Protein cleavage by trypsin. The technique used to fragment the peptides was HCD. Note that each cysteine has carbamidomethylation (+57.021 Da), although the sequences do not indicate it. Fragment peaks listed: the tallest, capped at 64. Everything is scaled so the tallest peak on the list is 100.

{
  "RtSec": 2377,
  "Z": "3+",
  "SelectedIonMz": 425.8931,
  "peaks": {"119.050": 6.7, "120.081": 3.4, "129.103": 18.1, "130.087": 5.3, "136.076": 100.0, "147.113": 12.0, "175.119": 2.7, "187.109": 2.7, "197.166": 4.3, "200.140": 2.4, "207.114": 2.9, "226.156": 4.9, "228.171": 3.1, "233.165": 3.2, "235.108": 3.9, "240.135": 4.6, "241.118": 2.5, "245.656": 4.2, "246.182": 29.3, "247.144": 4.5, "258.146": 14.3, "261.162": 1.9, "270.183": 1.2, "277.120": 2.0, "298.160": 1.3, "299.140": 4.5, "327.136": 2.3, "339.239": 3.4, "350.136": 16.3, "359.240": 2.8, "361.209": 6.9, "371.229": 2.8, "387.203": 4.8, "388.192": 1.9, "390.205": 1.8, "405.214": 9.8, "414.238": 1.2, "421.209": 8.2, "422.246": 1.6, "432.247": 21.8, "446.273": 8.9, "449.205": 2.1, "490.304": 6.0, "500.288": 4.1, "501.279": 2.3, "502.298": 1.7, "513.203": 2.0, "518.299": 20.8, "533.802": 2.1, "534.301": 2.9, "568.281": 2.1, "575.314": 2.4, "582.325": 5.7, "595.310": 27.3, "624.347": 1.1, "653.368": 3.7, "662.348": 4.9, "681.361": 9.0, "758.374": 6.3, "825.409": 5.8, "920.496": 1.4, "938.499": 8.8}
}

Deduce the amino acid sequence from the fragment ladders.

From precursor m/z 425.8931 and charge 3+, the neutral mass comes to 1274.657 Da.

y-ion ladder, read starting at the C-terminus, from H2O plus a proton (19.018):
y1 147.113: +128.095 = K
y2 246.182: +99.069 = V
y3 361.209: +115.027 = D
y4 432.247: +71.038 = A
y5 595.310: +163.063 = Y
y6 758.374: +163.064 = Y
From the final y ion to the whole peptide (MH+): 517.29 = a gap, not read here

From a start of one proton (1.007), the b ions read from the N-terminal end:
b2 258.146: +257.139 = a gap consistent with E + K, or R + T
b3 405.214: +147.068 = F
b4 518.299: +113.085 = L/I
b5 681.361: +163.062 = Y

These singly charged ions give only part of the sequence: [257.139 Da]FLYYADVK. L is written for L/I.

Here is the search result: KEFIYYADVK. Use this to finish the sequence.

KE accounts for the 257.139 gap (calc. 257.138).
Its calculated mass is 1274.655 Da, and the precursor gives 1274.657.

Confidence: confident
Fragment ions: 136.076 imm Y, 246.182 y2, 595.310 y5, 432.247 y4, 518.299 b4, 129.103 y1-H2O, 350.136 YAD internal, 258.146 b2, 147.113 y1, 405.214 b3, 681.361 b5, 361.209 y3, 758.374 y6, 490.304 a4, 130.087 y1-NH3, 387.203 b3-H2O, 240.135 b2-H2O, 299.140 YY-CO internal, 500.288 b4-H2O, 235.108 YA internal, 653.368 a5, 120.081 imm F, 233.165 FI-CO internal, 228.171 y2-H2O, 207.114 YA-CO internal, 241.118 b2-NH3, 327.136 YY internal, 449.205 YADV internal, 513.203 YYAD internal, 277.120 EF internal, 261.162 FI internal, 390.205 EFI internal, 298.160 y5^2, 414.238 y4-H2O